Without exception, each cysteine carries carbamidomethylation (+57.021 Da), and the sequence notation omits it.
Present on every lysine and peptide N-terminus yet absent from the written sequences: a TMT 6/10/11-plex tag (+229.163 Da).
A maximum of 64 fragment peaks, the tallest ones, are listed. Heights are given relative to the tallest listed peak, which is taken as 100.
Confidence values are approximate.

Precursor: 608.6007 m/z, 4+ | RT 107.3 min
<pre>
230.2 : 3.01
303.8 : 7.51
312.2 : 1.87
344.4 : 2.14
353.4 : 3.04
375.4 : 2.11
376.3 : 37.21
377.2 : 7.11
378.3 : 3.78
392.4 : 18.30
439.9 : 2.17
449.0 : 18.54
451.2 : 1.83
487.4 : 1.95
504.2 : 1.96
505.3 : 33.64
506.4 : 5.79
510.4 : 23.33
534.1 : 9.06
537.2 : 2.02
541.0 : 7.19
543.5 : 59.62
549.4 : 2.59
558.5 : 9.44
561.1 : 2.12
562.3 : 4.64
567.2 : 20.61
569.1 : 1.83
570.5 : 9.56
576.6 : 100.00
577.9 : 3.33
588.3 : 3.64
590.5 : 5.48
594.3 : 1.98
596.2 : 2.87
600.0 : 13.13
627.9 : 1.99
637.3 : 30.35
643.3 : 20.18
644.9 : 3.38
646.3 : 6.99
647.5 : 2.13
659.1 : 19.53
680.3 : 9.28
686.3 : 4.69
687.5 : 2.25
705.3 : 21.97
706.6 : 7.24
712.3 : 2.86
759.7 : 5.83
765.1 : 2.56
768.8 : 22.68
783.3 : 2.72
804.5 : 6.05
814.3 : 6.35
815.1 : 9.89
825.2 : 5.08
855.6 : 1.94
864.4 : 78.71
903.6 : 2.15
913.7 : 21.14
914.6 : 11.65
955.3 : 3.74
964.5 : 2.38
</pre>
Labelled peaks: y1 +K (376.3) | y2 +E (505.3) | y4 +VT (705.3) | y5 +V (804.5) | y6 +V (903.6) | y8^2 +PD (558.5) | y12^2 (768.8) | y13^2 +I (825.2) | b4 (646.3) | b5 +H (783.3) | b5^2 (392.4) | b6^2 +I (449.0) | b10^2 (659.1) | b13^3 +PDV (543.5) | b14^2 +V (864.4) | b14^3 (576.6) | b15^2 +V (913.7) | b16^3 +T (643.3) | y3-H2O (588.3) | y1 M+1 (377.2) | y2 M+1 (506.4) | b4 M+1 (647.5)
Candidate: AMVDHILAVHPDVVVTEK (99%)
Modified residues: only the fixed ones
Calculated monoisotopic mass: 2430.3710 Da
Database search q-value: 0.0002
Protein match: T-complex protein 1 subunit gamma (PAPYR_254, A0ABQ8UV95)
Residues: 288-305
Protein's organism: Paratrimastix pyriformis
Precursor neutral mass: 2430.374 Da

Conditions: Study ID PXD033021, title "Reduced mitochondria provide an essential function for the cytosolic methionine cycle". Origin (species): Paratrimastix pyriformis. Sample conditions: material: cells; tmt channels: differential centrifugation subcellular fractions (LOPIT). Proteolytic enzyme: trypsin. Spectra from Orbitrap Fusion, fragmentation method CID. Fragments were measured at unit resolution, so match them within 0.5 m/z.